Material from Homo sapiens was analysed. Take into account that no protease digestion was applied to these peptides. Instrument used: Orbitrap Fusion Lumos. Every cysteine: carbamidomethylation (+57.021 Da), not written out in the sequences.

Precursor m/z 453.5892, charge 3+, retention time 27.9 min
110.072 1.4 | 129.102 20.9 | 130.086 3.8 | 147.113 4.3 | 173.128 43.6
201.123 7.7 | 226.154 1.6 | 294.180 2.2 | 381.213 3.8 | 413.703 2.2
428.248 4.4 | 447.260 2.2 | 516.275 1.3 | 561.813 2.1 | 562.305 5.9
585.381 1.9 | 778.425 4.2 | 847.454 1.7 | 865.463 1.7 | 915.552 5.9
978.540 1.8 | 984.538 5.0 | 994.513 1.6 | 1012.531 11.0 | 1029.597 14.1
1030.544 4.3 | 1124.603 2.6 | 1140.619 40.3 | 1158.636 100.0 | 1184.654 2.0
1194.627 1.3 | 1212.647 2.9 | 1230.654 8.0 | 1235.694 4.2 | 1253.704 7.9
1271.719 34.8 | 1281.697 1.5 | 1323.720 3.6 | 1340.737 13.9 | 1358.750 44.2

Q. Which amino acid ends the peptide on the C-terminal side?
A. K = lysine.

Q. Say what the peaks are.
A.
  147.113 y1 +K
  294.180 y2 +F
  381.213 y3 +S
  915.552 y7
  1029.597 y8 +N
  1158.636 y9 +E
  1271.719 y10 +L
  201.123 b2 +SL
  978.540 b8
  1212.647 b10 +SF
  129.102 y1-H2O
  130.086 y1-NH3
  1140.619 y9-H2O
  1253.704 y10-H2O
  1194.627 b10-H2O
  173.128 a2
  1184.654 a10
  1358.750 precursor
  110.072 Imm-H

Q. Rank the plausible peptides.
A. SLENHRIKSFK
Certainty: 0.98
Other possibilities: -

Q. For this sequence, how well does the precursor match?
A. Referenced to the computed m/z of 453.5895, the error is -0.6 ppm.